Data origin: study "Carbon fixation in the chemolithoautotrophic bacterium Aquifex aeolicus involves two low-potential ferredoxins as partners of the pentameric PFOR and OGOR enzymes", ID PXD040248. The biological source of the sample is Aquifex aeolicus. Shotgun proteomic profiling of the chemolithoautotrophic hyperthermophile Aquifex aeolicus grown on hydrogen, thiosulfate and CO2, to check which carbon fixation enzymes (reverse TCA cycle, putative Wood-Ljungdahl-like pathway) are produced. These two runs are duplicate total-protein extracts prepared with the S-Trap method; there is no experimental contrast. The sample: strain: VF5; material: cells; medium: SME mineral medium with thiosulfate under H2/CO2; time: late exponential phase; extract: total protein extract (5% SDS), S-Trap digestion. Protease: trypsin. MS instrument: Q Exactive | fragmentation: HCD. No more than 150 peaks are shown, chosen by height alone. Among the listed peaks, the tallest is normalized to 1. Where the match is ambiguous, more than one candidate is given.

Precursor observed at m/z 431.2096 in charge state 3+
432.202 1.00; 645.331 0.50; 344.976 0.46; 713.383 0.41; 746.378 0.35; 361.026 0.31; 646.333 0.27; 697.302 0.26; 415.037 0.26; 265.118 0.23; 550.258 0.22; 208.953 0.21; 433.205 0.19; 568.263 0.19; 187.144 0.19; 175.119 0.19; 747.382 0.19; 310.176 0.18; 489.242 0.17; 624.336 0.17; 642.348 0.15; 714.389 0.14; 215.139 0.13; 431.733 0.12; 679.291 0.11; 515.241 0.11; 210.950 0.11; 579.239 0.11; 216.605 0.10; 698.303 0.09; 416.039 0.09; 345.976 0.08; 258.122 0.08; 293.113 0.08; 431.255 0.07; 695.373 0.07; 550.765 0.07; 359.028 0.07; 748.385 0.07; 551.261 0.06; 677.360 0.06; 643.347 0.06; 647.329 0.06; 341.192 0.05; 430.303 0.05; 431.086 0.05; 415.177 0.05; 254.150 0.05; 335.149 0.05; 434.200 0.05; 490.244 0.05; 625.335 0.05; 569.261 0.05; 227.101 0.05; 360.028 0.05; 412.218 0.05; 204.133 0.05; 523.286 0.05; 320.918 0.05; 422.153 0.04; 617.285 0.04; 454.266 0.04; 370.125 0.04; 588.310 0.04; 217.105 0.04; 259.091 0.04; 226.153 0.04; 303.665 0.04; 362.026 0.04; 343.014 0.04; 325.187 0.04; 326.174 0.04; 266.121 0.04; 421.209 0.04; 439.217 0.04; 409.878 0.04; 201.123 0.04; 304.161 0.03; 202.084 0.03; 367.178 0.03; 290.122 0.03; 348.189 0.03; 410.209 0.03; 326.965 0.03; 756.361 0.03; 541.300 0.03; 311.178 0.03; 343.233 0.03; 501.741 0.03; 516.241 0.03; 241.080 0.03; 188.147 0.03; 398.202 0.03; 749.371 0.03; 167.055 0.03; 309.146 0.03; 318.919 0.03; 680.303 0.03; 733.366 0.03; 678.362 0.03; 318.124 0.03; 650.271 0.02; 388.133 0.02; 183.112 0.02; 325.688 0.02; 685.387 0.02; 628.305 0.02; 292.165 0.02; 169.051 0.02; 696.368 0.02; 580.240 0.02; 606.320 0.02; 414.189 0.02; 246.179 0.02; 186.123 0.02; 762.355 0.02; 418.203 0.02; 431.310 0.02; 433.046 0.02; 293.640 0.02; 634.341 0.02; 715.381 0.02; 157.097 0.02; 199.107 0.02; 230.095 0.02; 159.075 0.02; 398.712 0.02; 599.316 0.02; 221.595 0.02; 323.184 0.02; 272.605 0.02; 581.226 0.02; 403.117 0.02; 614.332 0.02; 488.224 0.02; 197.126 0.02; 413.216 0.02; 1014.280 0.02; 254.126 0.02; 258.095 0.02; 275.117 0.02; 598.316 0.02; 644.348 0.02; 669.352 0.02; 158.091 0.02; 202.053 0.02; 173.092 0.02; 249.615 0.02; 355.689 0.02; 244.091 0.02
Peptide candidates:
#1 KPEVSTAM(+15.99)PC(+57.02)R (prob. 99%)
Molecular formula: C52H90N16O18S2
Source protein: DUF302 domain-containing protein (aq_598, O66857)
Species: Aquifex aeolicus
Neutral mass: 1290.607 Da
Order not fixed by the main ion series: K1-P2, E3-V4
Fragment annotation: 158.091 -> y1-NH3; 175.119 -> y1; 216.605 -> y3^2; 217.105 -> y3^2+i; 226.153 -> b2; 258.122 -> y4-CH4SO^2; 290.122 -> y4^2; 318.124 -> y2-NH3; 335.149 -> y2; 348.189 -> b7-H2O^2; 409.878 -> precursor-CH4SO^3; 410.209 -> precursor-CH4SO^3+i; 414.189 -> y3-H2O; 415.177 -> y3-NH3; 454.266 -> b4; 515.241 -> y4-CH4SO; 516.241 -> y4-CH4SO+i; 523.286 -> b5-H2O; 541.300 -> b5; 579.239 -> y4; 580.240 -> y4+i; 624.336 -> b6-H2O; 625.335 -> b6-H2O+i; 642.348 -> b6; 643.347 -> b6+i; 644.348 -> b6+2i; 650.271 -> y5; 685.387 -> a7; 695.373 -> b7-H2O; 713.383 -> b7; 714.389 -> b7+i